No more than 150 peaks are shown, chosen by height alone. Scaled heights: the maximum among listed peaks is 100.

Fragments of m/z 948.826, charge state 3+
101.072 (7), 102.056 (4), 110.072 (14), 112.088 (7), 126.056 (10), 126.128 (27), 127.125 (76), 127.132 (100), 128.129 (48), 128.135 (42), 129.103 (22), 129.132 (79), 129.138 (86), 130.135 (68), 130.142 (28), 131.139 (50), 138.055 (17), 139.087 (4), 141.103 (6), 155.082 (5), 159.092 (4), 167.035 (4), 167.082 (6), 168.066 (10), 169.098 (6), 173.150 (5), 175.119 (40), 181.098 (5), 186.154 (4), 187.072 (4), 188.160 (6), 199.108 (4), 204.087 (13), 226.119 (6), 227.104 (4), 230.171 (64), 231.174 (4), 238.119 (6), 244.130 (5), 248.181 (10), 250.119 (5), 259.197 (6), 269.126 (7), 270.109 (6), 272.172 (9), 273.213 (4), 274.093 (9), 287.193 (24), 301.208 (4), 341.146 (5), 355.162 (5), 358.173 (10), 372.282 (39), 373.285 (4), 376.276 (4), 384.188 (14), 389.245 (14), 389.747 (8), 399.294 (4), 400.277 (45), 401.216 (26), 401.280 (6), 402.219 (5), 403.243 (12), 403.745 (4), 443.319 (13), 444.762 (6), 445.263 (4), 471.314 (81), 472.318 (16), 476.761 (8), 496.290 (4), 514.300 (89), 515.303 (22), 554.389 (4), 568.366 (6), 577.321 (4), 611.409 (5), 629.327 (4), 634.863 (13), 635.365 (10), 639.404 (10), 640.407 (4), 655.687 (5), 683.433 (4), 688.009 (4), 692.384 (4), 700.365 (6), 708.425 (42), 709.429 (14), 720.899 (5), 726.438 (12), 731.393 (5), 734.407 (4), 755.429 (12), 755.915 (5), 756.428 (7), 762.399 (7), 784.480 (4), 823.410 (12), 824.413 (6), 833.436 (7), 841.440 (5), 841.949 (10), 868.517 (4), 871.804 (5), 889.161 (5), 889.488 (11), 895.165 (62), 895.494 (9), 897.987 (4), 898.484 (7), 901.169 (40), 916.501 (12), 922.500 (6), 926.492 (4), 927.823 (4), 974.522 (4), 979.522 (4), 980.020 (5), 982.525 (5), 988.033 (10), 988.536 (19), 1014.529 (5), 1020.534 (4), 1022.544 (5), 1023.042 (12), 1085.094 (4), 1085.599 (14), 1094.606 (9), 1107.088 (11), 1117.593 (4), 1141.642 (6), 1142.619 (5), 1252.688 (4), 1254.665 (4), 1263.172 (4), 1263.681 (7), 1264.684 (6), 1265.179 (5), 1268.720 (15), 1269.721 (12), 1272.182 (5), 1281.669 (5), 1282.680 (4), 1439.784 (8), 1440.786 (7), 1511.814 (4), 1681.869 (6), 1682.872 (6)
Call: (+229.16)-GIAPAS(+79.97)PM(+15.99)LGNAGNPNK(+229.16)ADIPER
Estimated confidence: confident, 99%
Next best: nothing close
Calculated mass: 2843.4407 Da
Intensity explained: 65%
Cleavages seen: 15 of 22
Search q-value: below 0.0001
Order taken from the database: S6-M8, G10-N11, G13-N14, P15-K17, P21-E22
Annotation:
102.056 immonium E
112.088 immonium R-NH3
126.128 reporter
127.125 reporter
127.132 reporter
128.129 reporter
128.135 reporter
129.132 reporter
129.138 reporter
130.135 reporter
130.142 reporter
131.139 reporter
141.103 internal AP-CO
169.098 internal AP
175.119 y1
187.072 internal AD
199.108 internal PE-CO
227.104 internal PE
230.171 cleaved tag
231.174 cleaved tag 13C
259.197 a1
269.126 internal GNP
287.193 b1
372.282 a2
373.285 a2 13C
384.188 y3-NH3
400.277 b2
401.216 y3
401.280 b2 13C
402.219 y3 13C
443.319 a3
471.314 b3
472.318 b3 13C
496.290 y4-H2O
514.300 y4
515.303 y4 13C
568.366 b4
611.409 a5
629.327 y5
634.863 y9^2
635.365 y9^2 13C
639.404 b5
640.407 b5 13C
700.365 y6
708.425 b6-H3PO4
709.429 b6-H3PO4 13C
755.429 internal PNK(+229.16)AD
755.915 y12^2
756.428 internal PNK(+229.16)AD 13C
841.440 y14^2
868.517 internal PNK(+229.16)ADI
897.987 y15^2
898.484 y15^2 13C
1268.720 y9
1269.721 y9 13C
1439.784 y11
1440.786 y11 13C

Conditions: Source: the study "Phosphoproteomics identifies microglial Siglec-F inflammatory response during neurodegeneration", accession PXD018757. Taxonomy: Mus musculus. Conditions of this sample: method: TMT labelled, phosphopeptide enrichment, LC-MS/MS. The peptides come from proteins digested with trypsin. These are HCD spectra.